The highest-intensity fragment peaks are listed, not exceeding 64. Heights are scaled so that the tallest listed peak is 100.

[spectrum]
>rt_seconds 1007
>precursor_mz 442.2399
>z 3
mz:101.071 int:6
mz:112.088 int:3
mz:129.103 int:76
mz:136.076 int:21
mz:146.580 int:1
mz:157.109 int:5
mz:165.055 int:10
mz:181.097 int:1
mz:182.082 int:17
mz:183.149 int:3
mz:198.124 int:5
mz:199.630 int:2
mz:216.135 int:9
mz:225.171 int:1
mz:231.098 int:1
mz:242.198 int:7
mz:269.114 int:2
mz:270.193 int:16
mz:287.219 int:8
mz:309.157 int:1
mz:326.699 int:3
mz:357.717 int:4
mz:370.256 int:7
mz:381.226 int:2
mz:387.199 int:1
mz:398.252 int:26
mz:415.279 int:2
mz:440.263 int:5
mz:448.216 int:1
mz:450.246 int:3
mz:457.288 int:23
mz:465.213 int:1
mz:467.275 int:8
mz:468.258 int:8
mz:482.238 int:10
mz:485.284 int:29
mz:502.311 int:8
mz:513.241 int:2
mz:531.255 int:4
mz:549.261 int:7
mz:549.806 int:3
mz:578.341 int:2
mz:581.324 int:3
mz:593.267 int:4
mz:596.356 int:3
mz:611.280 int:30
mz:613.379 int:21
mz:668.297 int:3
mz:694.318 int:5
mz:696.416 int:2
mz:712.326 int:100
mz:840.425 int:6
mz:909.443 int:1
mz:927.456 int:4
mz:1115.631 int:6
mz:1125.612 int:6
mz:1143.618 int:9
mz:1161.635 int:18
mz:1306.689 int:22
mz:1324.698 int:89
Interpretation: RIQSKTERGSY (confidence 0.99)
PTMs: none | Calculated monoisotopic mass: 1323.6895 Da | Backbone bonds with an ion: 8 of 10 | Protein match: Transcription factor 4 (TCF4, P15884) | Protein's organism: Homo sapiens | Measured neutral mass: 1323.698 Da | Residues whose order the peaks leave open: R1-I2, R8-G9
What each peak is:
imm. Q 101.071
imm. R-NH3 112.088
imm. Y 136.076
y1 182.082
internal-SK-H2O 198.124
b3++ 199.630
internal-SK 216.135
internal-TE 231.098
a2 242.198
y2 269.114
b2 270.193
b6++ 357.717
a3 370.256
b3-NH3 381.226
internal-TER 387.199
b3 398.252
a4 457.288
y4-NH3 465.213
b4-H2O 467.275
b4-NH3 468.258
y4 482.238
b4 485.284
y5-H2O 593.267
b5-NH3 596.356
y5 611.280
b5 613.379
y6-H2O 694.318
b6-H2O 696.416
y6 712.326
y7 840.425
y8-H2O 909.443
y8 927.456
a10 1115.631
b10-H2O 1125.612
b10 1143.618
precursor 1324.698

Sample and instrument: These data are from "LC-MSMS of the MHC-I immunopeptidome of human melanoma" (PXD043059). The sample was sourced from Homo sapiens. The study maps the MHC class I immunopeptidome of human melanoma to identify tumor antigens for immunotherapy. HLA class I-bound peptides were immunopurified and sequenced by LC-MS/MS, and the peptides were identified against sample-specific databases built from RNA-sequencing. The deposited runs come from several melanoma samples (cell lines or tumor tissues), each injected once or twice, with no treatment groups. Sample details: extract: MHC class I immunoprecipitated peptides. The peptides were not produced by a protease digestion step. Mass spectrometer used: orbitrap.